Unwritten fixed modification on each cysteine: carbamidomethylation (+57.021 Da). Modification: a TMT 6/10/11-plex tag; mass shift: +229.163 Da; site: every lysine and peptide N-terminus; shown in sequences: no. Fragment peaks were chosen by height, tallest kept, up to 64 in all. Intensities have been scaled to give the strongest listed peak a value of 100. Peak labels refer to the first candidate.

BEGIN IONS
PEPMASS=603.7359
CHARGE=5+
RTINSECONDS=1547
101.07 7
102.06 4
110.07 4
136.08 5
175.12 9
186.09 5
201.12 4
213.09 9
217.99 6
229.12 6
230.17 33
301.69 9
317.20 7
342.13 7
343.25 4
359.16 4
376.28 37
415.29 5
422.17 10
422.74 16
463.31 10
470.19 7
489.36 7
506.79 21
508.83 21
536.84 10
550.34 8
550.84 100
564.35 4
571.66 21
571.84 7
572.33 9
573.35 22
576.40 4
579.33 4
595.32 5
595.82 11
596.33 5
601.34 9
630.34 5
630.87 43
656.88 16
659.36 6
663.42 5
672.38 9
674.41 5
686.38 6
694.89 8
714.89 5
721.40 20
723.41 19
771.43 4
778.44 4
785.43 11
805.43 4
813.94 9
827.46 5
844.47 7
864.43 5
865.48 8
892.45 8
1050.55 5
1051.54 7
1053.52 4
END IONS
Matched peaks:
immonium Q: 101.07
immonium E: 102.06
internal QG: 186.09
internal PD: 213.09
intact tag: 230.17
y3²⁺: 301.69
internal PDE: 342.13
b1: 343.25
y1: 376.28
internal GK: 415.29
internal PDEQ: 470.19
y5²⁺: 508.83
b6²⁺: 550.84
y6-H2O²⁺: 564.35
y6²⁺: 573.35
b3: 601.34
y7²⁺: 630.87
b8²⁺: 656.88
internal DEGK: 659.36
b4: 672.38
y8-NH3²⁺: 686.38
y8²⁺: 694.89
y9-NH3²⁺: 714.89
b9²⁺: 721.40
y9²⁺: 723.41
y10-H2O²⁺: 778.44
b10²⁺: 785.43
b11²⁺: 813.94
Peptide call: LEEAAKPDEQGQDEGKPEK (high)
Monoisotopic mass: 3013.6379 Da
Explained intensity: 62%
Backbone bonds with an ion: 13 of 18
Protein's organism: Rattus norvegicus
Observed mass: 3013.643 Da

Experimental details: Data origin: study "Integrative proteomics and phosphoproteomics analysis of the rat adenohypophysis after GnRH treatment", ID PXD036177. The biological source of the sample is Rattus norvegicus. The sample: material: adenohypophysis; multiplexed conditions: negative control and GnRH (gonadorelin) treated. Digestion: trypsin. Run on Q Exactive HF, fragmented with HCD.